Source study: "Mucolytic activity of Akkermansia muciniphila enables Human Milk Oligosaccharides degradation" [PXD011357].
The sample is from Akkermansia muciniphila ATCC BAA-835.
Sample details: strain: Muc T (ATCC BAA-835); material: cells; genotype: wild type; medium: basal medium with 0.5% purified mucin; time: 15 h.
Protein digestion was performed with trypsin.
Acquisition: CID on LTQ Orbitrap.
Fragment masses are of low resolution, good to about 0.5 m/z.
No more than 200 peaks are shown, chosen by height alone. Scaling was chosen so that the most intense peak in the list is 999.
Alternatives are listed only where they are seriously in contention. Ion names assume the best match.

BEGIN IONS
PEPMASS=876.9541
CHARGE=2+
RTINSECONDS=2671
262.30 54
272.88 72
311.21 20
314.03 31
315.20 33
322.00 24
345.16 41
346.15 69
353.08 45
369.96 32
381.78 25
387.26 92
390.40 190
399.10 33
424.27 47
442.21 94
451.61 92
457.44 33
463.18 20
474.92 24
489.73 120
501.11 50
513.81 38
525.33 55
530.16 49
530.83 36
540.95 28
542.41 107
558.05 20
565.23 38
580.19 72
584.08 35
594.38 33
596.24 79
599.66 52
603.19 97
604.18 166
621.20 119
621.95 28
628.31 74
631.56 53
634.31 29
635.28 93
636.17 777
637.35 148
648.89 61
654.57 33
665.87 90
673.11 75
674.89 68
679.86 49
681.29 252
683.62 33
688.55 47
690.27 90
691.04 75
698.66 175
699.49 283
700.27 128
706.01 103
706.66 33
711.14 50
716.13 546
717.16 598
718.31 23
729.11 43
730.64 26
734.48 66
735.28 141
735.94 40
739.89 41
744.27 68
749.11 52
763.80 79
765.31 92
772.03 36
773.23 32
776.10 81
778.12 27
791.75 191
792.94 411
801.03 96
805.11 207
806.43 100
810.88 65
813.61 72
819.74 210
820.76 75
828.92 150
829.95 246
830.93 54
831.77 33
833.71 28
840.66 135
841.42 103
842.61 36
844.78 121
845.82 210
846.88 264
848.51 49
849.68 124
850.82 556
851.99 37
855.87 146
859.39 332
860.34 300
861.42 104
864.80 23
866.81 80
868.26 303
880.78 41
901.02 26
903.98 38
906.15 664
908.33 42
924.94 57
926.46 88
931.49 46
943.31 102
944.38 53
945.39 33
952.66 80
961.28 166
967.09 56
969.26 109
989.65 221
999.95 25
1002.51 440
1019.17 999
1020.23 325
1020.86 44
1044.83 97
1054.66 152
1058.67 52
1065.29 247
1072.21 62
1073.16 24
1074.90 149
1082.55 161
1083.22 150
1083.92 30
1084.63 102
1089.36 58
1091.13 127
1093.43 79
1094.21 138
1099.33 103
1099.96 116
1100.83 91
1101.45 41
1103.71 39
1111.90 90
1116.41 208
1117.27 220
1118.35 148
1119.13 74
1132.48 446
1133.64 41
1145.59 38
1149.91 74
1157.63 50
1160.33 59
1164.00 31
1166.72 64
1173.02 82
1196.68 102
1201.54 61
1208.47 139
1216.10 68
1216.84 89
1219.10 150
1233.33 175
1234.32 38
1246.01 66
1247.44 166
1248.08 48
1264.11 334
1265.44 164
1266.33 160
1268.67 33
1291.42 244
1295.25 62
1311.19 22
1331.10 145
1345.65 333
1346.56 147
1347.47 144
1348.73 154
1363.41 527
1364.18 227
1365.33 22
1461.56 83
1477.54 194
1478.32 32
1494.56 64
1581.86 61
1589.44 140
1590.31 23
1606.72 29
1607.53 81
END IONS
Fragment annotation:
ion	m/z
y5	636.17
y6 +V	735.28
y8 +NG	906.15
y9 +L	1019.17
y10 +I	1132.48
y11 +T	1233.33
y13 +FN	1494.56
y15^2 +GS	819.74
b6	621.20
b9 +ILN	961.28
b11 +GV	1117.27
b13 +FV	1363.41
b14 +N	1477.54
b7-18	716.13
b9-18	943.31
b11-18	1099.33
b12-17	1247.44
b15-17	1589.44
a7	706.01
b7-17 or y6-18	717.16
y5+i	637.35
b9-18+i	944.38
y9+i	1020.23
b11+i	1118.35
y10+i	1133.64
y11+i	1234.32
b15-17+i	1590.31
Leading candidate: NGSFNTILNGVFVNEK
Assignment confidence: secure
Lower-ranked matches: -
Elemental formula: C78H121N21O25 | Calculated monoisotopic mass: 1751.8842 Da | Matched intensity: 30% | Backbone bonds with an ion: 11 of 15 | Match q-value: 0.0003 | Protein match: Two component regulator propeller domain protein (Amuc_0371, B2UN98) | Taxon: Akkermansia muciniphila | Neutral mass: 1751.894 Da | Order not shown by the fragments: G2-S3, F4-N5, F12-V13, E15-K16